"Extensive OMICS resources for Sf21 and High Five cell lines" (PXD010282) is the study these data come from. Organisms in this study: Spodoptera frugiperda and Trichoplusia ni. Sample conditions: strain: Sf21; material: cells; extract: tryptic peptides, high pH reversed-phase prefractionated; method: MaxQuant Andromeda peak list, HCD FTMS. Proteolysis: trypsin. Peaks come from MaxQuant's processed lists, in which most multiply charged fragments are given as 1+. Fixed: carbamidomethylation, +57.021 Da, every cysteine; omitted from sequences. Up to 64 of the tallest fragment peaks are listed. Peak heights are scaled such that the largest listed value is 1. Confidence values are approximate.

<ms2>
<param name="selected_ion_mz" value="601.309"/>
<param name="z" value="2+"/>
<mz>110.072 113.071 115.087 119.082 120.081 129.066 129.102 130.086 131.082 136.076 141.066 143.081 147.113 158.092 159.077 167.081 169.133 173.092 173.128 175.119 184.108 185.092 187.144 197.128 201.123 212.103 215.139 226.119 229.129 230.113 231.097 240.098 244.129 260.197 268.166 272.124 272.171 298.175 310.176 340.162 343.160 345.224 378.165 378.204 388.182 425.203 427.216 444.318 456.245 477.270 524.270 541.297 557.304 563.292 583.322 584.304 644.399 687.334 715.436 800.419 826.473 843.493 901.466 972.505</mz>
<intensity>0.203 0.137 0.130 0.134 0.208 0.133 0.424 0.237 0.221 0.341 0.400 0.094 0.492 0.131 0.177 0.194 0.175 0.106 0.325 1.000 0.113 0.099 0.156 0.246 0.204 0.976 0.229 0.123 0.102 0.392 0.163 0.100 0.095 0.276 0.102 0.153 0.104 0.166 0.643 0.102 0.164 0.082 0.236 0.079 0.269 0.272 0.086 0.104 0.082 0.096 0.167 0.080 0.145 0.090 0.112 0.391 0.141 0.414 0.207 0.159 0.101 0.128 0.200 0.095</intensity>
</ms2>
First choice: GTAATIYVDYK
Confidence: confident, 99%
Mods: none; Backbone bonds with an ion: 9 of 10; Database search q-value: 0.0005; Measured neutral mass: 1200.603 Da; Residues the ladder does not order: G1-T2
Peak assignments: {"147.113": "y1", "310.176": "y2", "425.203": "y3", "524.270": "y4", "687.334": "y5", "800.419": "y6", "901.466": "y7", "972.505": "y8", "159.077": "b2", "230.113": "b3", "129.102": "y1-H2O", "130.086": "y1-NH3", "141.066": "b2-H2O", "212.103": "b3-H2O", "131.082": "a2", "226.119": "TAA-H2O internal", "244.129": "TAA internal", "378.165": "YVD internal", "378.204": "TIY internal", "477.270": "TIYV internal", "136.076": "imm(Y)"}